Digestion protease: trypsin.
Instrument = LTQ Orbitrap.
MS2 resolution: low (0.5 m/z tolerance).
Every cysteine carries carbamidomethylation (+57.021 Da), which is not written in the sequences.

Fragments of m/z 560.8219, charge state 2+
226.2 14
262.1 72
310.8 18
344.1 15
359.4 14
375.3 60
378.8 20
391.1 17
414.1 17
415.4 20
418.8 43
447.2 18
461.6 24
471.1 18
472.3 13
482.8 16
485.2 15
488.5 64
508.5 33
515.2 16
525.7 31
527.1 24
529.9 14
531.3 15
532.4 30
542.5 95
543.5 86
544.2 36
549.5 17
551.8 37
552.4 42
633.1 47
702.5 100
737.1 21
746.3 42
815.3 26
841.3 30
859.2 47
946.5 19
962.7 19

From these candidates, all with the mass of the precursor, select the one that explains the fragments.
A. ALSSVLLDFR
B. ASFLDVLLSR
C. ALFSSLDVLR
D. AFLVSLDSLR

Option: B; peptide: ASFLDVLLSR. Tally of matched b and y ions: 3 for A, 12 for B, 4 for C and 4 for D.

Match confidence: 0.99
Ion assignments: 262.1 y2, 375.3 y3, 488.5 y4, 702.5 y6, 815.3 y7, 962.7 y8, 525.7 y9(2+), 633.1 b6, 746.3 b7, 859.2 b8, 946.5 b9, 841.3 b8-H2O, 391.1 a4, 551.8 precursor-H2O(2+)